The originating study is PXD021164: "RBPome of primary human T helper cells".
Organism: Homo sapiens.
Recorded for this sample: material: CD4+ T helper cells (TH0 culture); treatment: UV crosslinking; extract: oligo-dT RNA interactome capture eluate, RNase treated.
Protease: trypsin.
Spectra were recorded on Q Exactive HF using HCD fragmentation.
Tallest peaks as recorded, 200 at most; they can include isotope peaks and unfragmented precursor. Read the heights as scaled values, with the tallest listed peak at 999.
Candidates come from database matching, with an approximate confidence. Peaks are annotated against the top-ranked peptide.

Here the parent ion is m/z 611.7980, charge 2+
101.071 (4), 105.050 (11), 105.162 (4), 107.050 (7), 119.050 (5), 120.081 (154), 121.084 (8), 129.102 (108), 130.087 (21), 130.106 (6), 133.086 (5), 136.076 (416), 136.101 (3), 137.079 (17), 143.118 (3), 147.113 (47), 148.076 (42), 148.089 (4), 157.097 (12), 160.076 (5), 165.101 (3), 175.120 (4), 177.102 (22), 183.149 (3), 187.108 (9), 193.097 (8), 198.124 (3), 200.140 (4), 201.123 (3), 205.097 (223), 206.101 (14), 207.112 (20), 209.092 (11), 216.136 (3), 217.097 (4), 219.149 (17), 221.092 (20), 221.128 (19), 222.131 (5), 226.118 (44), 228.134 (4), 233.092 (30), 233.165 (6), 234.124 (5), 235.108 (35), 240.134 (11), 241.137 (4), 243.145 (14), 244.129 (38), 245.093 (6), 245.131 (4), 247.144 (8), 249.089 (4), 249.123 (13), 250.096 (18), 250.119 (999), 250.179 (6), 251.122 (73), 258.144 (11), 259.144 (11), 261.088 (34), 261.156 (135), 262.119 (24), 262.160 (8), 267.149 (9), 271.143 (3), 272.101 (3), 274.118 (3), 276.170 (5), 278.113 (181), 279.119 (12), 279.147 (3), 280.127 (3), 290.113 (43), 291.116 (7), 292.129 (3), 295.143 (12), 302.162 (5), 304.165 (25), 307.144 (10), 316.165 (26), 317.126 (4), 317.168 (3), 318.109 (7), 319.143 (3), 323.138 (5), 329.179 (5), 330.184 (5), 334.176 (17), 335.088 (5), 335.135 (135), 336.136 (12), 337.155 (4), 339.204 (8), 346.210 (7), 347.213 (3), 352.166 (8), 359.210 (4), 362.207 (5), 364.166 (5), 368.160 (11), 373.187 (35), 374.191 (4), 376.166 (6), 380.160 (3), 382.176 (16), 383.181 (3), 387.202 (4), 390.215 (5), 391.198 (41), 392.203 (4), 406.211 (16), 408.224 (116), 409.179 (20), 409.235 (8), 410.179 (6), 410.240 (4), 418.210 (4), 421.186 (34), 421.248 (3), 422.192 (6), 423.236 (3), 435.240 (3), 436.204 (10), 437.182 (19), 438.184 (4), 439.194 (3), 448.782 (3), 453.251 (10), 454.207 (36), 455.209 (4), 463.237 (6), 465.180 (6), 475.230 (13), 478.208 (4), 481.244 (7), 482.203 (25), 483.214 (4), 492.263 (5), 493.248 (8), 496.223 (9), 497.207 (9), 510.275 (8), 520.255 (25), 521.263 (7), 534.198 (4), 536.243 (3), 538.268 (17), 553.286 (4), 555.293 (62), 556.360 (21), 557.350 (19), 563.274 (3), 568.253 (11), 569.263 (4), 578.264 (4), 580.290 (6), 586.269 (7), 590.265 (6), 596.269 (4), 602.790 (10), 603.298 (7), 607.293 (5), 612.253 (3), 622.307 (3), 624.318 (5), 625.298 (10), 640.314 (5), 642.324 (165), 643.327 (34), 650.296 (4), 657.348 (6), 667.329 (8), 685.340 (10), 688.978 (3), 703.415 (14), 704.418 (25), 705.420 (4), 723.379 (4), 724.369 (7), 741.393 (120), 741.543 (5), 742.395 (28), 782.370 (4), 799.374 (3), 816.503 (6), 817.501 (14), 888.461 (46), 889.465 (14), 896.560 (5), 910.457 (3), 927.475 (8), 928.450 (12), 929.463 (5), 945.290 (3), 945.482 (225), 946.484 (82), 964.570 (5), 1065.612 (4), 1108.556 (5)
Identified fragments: 120.081 [F immonium]; 121.084 [F immonium M+1]; 129.102 [y(1)-H2O+]; 130.087 [y(1)-NH3+]; 130.106 [y(1)-H2O+ M+1]; 136.076 [Y immonium]; 137.079 [Y immonium M+1]; 147.113 [y(1)+]; 177.102 [int GF-CO]; 187.108 [int VS]; 193.097 [int YG-CO]; 205.097 [int GF]; 206.101 [int GF M+1]; 207.112 [int SF-CO]; 217.097 [int SF-H2O]; 219.149 [int FV-CO]; 221.092 [int YG]; 234.124 [int FN-CO]; 235.108 [int SF]; 243.145 [y(2)-H2O+]; 244.129 [y(2)-NH3+]; 245.131 [y(2)-NH3+ M+1]; 247.144 [int FV]; 250.119 [a(2)+]; 251.122 [a(2)+ M+1]; 261.156 [y(2)+]; 262.119 [int FN]; 262.160 [y(2)+ M+1]; 267.149 [int FF-CO]; 278.113 [b(2)+]; 279.119 [b(2)+ M+1]; 295.143 [int FF]; 304.165 [int GFV]; 307.144 [a(3)+]; 316.165 [int FVS-H2O]; 317.126 [b(3)-H2O+]; 317.168 [int FVS-H2O M+1]; 334.176 [int FVS]; 335.135 [b(3)+]; 336.136 [b(3)+ M+1]; 364.166 [int SFF-H2O]; 368.160 [int YGF]; 382.176 [int SFF]; 383.181 [int SFF M+1]; 390.215 [y(3)-H2O+]; 391.198 [y(3)-NH3+]; 392.203 [y(3)-NH3+ M+1]; 408.224 [y(3)+]; 454.207 [a(4)+]; 455.209 [a(4)+ M+1]; 481.244 [int FVSF]; 482.203 [b(4)+]; 496.223 [int SFFN]; 538.268 [y(4)-NH3+]; 555.293 [y(4)+]; 602.790 [precursor-H2O++]; 624.318 [y(5)-H2O+]; 625.298 [y(5)-NH3+]; 642.324 [y(5)+]; 643.327 [y(5)+ M+1]; 650.296 [b(6)-H2O+]; 723.379 [y(6)-H2O+]; 724.369 [y(6)-NH3+]; 741.393 [y(6)+]; 742.395 [y(6)+ M+1]; 888.461 [y(7)+]; 889.465 [y(7)+ M+1]; 927.475 [y(8)-H2O+]; 928.450 [y(8)-NH3+]; 945.482 [y(8)+]; 946.484 [y(8)+ M+1]; 1108.556 [y(9)+]
Ranking: {"[Carbamidomethyl]-GYGFVSFFNK": "more likely than not"}
Precursor neutral mass: 1221.581 Da